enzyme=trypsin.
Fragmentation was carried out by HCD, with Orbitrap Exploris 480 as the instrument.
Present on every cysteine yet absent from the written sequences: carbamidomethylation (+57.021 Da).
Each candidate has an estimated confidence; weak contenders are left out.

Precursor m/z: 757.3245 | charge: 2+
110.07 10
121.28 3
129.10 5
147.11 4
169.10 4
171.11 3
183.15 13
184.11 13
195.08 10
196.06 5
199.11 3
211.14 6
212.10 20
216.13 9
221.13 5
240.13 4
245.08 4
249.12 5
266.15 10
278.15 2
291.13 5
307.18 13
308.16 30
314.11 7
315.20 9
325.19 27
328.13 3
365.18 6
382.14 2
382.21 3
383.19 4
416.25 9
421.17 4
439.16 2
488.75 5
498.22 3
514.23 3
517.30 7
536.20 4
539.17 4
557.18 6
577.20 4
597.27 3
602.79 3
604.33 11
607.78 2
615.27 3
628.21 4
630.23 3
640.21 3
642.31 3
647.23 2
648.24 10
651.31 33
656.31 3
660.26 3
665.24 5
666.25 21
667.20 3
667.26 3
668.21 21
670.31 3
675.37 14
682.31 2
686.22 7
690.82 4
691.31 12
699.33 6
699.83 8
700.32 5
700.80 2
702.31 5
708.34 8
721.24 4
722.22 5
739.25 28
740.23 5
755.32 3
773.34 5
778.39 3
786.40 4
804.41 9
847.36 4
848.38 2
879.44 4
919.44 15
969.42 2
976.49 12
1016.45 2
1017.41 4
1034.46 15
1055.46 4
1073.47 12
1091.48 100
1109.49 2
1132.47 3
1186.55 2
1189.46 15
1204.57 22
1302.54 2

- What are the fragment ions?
    1091.48 y11-H3PO4
  651.31 y13-H3PO4(2+)
  308.16 b3-NH3
  325.19 b3
  1204.57 y12-H3PO4
  212.10 b2
  1034.46 y10-H3PO4
  919.44 y9-H3PO4
  1189.46 y11
  675.37 y7-H3PO4
  184.11 a2
  183.15 PL-CO internal
  307.18 b3-H2O
  604.33 y6-H3PO4
  195.08 b2-NH3
  216.13 y2-H3PO4
  804.41 y8-H3PO4
  416.25 y4-H3PO4
  315.20 y3-H3PO4
  708.34 parent-H3PO4(2+)
  517.30 y5-H3PO4
  314.11 y2
  365.18 b4-NH3
  211.14 PL internal
  702.31 y6
  129.10 y1-H2O
  773.34 y7
  383.19 PLGD internal
  245.08 DE internal
  147.11 y1
  1017.41 y9
  602.79 y12-H3PO4(2+)
  498.22 PLGDD internal
  382.21 b4
  171.11 LG internal
  615.27 y5
  514.23 y4
  1302.54 y12

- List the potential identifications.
  NPLGDDEASTTVS[Phospho]K (confident)

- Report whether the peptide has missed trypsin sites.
  Zero.